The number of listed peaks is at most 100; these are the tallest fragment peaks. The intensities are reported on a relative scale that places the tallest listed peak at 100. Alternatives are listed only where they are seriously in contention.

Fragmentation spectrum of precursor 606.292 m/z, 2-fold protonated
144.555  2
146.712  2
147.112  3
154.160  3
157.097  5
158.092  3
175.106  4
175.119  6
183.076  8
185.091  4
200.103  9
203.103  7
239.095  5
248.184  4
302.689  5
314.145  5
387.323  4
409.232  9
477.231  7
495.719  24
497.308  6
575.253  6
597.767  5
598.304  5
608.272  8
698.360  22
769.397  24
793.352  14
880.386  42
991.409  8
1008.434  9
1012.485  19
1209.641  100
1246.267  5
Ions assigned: y1-NH3 (158.092), y1 (175.119), b2-NH3 (183.076), b2 (200.103), b3 (314.145), y3 (409.232), y6 (698.360), y7 (769.397), y9 (1012.485)
Peptide: AQNEATSTPHR
How sure: almost certain
Chemical formula: C48H78N18O19
Bonds covered: 6 of 10
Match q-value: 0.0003
Protein match: Origin recognition complex subunit 1 (ORC1, Q13415)
Position in protein: 368-378
Observed mass: 1210.569 Da
Order taken from the database: A1-Q2, T6-T8, P9-H10

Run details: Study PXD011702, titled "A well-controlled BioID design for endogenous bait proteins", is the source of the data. The sample comes from Homo sapiens. The proteins underwent trypsin digestion. Measured on Q Exactive. The software merged each recognised isotope cluster into one peak at charge 1.